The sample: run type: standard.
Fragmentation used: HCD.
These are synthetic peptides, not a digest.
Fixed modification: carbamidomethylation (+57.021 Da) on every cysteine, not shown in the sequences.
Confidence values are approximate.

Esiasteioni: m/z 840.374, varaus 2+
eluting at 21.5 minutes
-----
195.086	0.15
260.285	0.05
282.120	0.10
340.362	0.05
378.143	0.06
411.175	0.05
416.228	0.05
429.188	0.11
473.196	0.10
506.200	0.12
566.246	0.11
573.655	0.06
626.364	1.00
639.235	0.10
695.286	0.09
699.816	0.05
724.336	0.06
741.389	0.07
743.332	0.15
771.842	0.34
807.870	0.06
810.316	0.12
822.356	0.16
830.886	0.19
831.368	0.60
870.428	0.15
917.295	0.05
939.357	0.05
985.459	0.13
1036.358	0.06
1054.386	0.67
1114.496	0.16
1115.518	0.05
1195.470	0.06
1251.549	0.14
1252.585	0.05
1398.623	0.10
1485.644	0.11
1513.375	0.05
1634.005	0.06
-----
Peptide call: HGSFHEDEDPIGSPR
Assignment confidence: very strong, 99%
Not ruled out: none
Chemical formula: C71H102N22O26; Calculated monoisotopic mass: 1678.7336 Da; Share of listed intensity explained: 77%; Measured neutral mass: 1678.733 Da
Fragment annotation:
  195.086 b2
  282.120 b3
  411.175 b4-18
  416.228 y4
  429.188 b4
  566.246 b5
  626.364 y6
  695.286 b6
  699.816 y12(2+)
  741.389 y7
  743.332 y13(2+)
  771.842 y14(2+)
  810.316 b7
  831.368 precursor-18(2+)
  870.428 y8
  939.357 b8
  985.459 y9
  1054.386 b9
  1114.496 y10
  1251.549 y11
  1398.623 y12
  1485.644 y13